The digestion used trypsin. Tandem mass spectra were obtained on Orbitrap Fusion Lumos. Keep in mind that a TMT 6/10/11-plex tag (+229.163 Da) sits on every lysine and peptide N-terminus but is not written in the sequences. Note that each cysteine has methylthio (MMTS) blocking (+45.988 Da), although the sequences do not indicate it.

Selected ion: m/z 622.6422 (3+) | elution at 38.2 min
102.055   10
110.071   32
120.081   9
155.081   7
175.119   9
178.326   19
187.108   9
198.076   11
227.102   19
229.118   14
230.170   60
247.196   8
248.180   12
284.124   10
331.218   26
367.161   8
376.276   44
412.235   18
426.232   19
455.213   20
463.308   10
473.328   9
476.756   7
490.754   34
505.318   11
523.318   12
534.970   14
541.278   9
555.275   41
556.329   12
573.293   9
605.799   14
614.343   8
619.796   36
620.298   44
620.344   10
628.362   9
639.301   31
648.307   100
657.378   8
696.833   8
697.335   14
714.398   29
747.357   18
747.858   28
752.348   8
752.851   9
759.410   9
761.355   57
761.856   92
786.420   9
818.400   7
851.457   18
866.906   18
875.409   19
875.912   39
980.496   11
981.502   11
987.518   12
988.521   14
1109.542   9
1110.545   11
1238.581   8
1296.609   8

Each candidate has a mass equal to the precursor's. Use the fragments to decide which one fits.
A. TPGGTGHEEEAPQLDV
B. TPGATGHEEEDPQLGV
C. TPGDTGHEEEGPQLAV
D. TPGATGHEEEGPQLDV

The answer is D.

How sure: almost certain, 99%
Peak labels:
mz,ion
102.055,imm(E)
110.071,imm(H)
230.170,whole tag
284.124,int(EGP)
331.218,b1
426.232,b7++
490.754,b8++
555.275,b9++
556.329,b4
619.796,b10++
620.298,b10++ iso1
639.301,b11-H2O++
648.307,b11++
657.378,b5
696.833,b12++
714.398,b6
752.348,b13-NH3++
752.851,b13-NH3++ iso1
851.457,b7
980.496,b8
981.502,b8 iso1
1109.542,b9
1110.545,b9 iso1
1238.581,b10